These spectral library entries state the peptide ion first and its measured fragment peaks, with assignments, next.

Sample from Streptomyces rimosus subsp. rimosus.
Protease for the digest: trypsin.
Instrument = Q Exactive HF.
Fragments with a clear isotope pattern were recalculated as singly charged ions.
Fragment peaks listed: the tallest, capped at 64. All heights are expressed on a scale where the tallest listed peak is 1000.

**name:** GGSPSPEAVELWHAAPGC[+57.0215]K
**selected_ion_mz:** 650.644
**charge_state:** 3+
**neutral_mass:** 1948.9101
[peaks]
136.076   62 | 143.118   303 "int AV-CO" | 147.113   132 "y1" | 157.098   269 "int SP-CO" | 159.091   105 "immonium W" |
167.082   95 "int SP-H2O" | 171.113   192 "int AV" | 173.129   133 | 175.120   110 | 185.093   285 "int SP" |
199.108   111 "int PE-CO" | 201.123   70 "int VE-CO" | 202.082   72 "b3" | 211.108   58 "int VE-H2O" | 227.103   188 "int PE" |
228.135   264 | 229.119   52 "int VE" | 254.114   78 | 279.135   79 | 298.140   235 "int PEA" |
300.153   87 | 303.178   183 | 307.147   54 "y2" | 315.112   60 "int PGC[+57.0215]" | 359.266   50 |
364.166   65 "y3" | 368.159   75 "b5-H2O" | 369.212   68 | 385.170   87 "int SPEA" | 397.210   81 "int PEAV" |
461.219   685 "y4" | 526.251   78 "int PEAVE" | 532.256   240 "y5" | 603.294   285 "y6" | 639.339   78 "int PEAVEL" |
658.419   46 | 708.353   81 | 731.369   187 | 740.353   466 "y7" | 807.419   61 |
844.451   142 | 872.523   83 | 873.513   133 | 878.457   66 | 926.432   258 "y8" |
962.477   47 | 973.502   214 | 987.526   47 | 1000.559   54 | 1002.554   76 |
1033.517   71 | 1039.517   143 "y9" | 1072.568   404 | 1104.550   151 | 1131.591   64 |
1168.562   343 "y10" | 1191.585   52 | 1267.631   210 "y11" | 1299.698   316 | 1338.668   353 "y12" |
1467.712   208 "y13" | 1564.762   1000 "y14" | 1651.798   189 "y15" | 1817.868   54 "y17-H2O"
Conf.: very strong

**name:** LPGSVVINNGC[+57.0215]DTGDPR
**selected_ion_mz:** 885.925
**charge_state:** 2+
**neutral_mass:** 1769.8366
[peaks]
129.103   51 | 147.112   16 | 159.092   22 | 175.119   128 "y1" | 183.149   27 "a2" |
185.128   19 | 191.088   71 | 200.103   17 | 211.144   27 "b2" | 223.156   94 |
224.104   22 "int PGS-H2O" | 242.114   29 "int PGS" | 251.151   132 | 255.146   34 "y2-NH3" | 268.164   25 "b3" |
272.172   1000 "y2" | 304.160   15 | 313.188   28 | 315.203   23 | 323.172   41 |
337.189   18 "b4-H2O" | 341.182   79 "int PGSV" | 355.199   28 "b4" | 401.216   61 | 414.268   18 |
415.276   21 | 426.274   44 "a5" | 436.259   32 "b5-H2O" | 440.253   90 "int PGSVV" | 454.268   27 "b5" |
508.255   17 | 525.341   54 "a6" | 535.330   19 "b6-H2O" | 545.266   26 "y5" | 553.337   46 "b6" |
605.301   17 | 636.310   17 | 637.345   110 | 643.388   19 | 686.358   20 |
735.381   32 | 829.391   35 "y16²⁺" | 867.516   18 | 868.460   17 | 922.475   80 |
991.394   18 "y9" | 1009.513   21 | 1035.553   58 | 1105.435   75 "y10" | 1134.621   24 |
1218.522   66 "y11" | 1234.648   37 | 1245.645   186 | 1247.675   52 | 1262.679   16 |
1317.596   95 "y12" | 1386.599   31 | 1391.726   15 | 1499.683   24 "b15" | 1519.785   190 |
1560.717   33 "y15" | 1751.916   57 | 2073.078   68 | 2144.101   38
Conf.: very strong

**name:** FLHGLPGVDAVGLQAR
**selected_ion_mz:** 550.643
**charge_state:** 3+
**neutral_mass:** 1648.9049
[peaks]
120.081   574 "immonium F" | 129.103   447 | 130.087   174 | 136.076   322 | 143.118   132 |
147.113   218 | 155.081   86 | 158.093   114 "y1-NH3" | 159.076   202 | 159.091   143 |
169.134   81 | 171.113   100 | 173.129   134 | 175.120   587 "y1" | 183.113   85 |
183.150   91 | 187.072   204 | 199.181   347 | 201.124   133 | 211.145   116 |
213.087   113 | 227.176   164 | 233.129   80 | 244.094   110 | 246.157   100 "y2" |
251.151   133 | 253.094   153 | 277.119   112 | 280.168   82 | 305.162   207 |
316.115   143 | 322.189   653 | 367.199   82 | 369.178   133 "int PGVD" | 377.185   107 |
381.151   100 | 416.265   116 | 422.208   82 | 455.243   167 "b4" | 480.220   171 |
482.226   126 | 487.302   129 "y4" | 517.313   193 | 533.270   125 | 540.333   114 "a5" |
544.323   1000 "y5" | 558.340   145 | 568.328   371 "b5" | 593.308   426 | 630.396   199 |
643.392   256 "y6" | 671.424   223 | 701.434   314 | 714.433   125 "y7" | 722.404   174 "b7" |
732.372   117 | 772.470   200 | 784.508   97 | 829.460   173 "y8" | 845.454   110 |
873.519   617 | 936.502   258 "b9" | 1007.530   90 "b10" | 1055.594   102
Conf.: very strong